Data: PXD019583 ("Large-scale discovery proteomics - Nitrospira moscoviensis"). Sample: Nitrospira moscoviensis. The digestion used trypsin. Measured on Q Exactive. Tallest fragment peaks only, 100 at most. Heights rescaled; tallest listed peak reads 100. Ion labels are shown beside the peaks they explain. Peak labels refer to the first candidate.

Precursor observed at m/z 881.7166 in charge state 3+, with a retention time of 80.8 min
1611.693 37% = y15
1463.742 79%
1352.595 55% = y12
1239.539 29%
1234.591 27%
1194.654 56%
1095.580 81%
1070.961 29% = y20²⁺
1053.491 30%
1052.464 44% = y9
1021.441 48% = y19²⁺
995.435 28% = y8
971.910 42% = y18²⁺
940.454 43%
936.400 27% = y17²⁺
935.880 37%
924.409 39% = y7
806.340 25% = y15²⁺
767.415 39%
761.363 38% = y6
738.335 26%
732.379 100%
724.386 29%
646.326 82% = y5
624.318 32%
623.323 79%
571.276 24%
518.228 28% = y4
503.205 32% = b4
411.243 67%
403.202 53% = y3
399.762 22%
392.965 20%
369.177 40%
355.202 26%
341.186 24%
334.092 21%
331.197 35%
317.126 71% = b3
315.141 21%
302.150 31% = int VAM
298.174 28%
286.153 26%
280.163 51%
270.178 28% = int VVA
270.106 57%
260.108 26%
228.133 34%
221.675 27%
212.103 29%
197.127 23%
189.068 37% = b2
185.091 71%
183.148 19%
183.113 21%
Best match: GMQWVVAMQ[Deamidated]GSDGGWGAYDKDNNR [0.60] or GMQWVVAMQGSDGGWGAYDKDNNR picked at isotope +1 [0.25] or anything else [0.15]
The 1 Da shift has two readings: isotope or deamidation.